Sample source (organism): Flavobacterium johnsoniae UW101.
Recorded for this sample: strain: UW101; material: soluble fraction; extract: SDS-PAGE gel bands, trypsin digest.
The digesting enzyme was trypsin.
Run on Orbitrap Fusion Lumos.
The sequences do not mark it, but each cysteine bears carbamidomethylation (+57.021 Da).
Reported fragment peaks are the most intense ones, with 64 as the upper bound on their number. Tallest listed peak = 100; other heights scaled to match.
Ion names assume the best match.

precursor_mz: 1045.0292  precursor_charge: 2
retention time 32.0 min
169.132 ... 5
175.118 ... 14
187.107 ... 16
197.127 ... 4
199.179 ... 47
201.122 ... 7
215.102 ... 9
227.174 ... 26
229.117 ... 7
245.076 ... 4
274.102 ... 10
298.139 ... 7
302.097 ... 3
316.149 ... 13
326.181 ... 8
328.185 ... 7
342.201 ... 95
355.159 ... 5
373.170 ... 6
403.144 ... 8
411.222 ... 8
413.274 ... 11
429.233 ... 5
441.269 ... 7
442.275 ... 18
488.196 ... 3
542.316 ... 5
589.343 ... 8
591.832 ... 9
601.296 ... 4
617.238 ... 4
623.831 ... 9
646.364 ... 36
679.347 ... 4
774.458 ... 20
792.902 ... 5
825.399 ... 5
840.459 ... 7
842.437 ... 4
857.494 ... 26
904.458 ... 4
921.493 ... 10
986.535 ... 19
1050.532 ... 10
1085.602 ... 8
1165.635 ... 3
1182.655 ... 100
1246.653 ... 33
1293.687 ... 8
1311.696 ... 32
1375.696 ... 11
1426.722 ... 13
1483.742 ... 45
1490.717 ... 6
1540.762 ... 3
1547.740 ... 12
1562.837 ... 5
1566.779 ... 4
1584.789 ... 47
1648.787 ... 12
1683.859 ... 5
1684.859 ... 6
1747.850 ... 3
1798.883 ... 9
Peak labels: 175.118: y1+, 442.275: y4+, 589.343: y5+, 646.364: y6+, 774.458: y7+, 921.493: y8+, 1050.532: y9+, 1246.653: y11+, 623.831: y11++, 1375.696: y12+, 1490.717: y13+, 1547.740: y14+, 1648.787: y15+, 1747.850: y16+, 227.174: b2+, 342.201: b3+, 441.269: b4+, 542.316: b5+, 326.181: y3-NH3+, 857.494: y8-CH4SO+, 904.458: y8-NH3+, 986.535: y9-CH4SO+, 1085.602: y10-CH4SO+, 1182.655: y11-CH4SO+, 591.832: y11-CH4SO++, 1311.696: y12-CH4SO+, 679.347: y12-H2O++, 1426.722: y13-CH4SO+, 1483.742: y14-CH4SO+, 1584.789: y15-CH4SO+, 1683.859: y16-CH4SO+, 1798.883: y17-CH4SO+, 825.399: b8-H2O+, 199.179: a2+, 413.274: a4+, 169.132: int. PV-CO, 187.107: int. DV-CO, 197.127: int. PV, 201.122: int. VT, 215.102: int. DV, 229.117: int. ID, 245.076: int. DE, 274.102: int. TGD, 298.139: int. DVT-H2O, 302.097: int. GDE, 316.149: int. DVT, 328.185: int. IDV, 373.170: int. DVTG, 403.144: int. TGDE, 429.233: int. IDVT, 601.296: int. PVEM[+15.9949]K, 1684.859: y16-CH4SO+ iso1
Leading candidate: IIDVTGDEPVEM[+15.9949]KGFVPAR (confidence 99%)
Chemical formula: C92H149N23O30S; Monoisotopic mass: 2088.0561 Da; Mass error: -5.9 ppm; Species: Flavobacterium johnsoniae; Neutral mass: 2088.044 Da; Order not fixed by the main ion series: P9-V10, V16-A18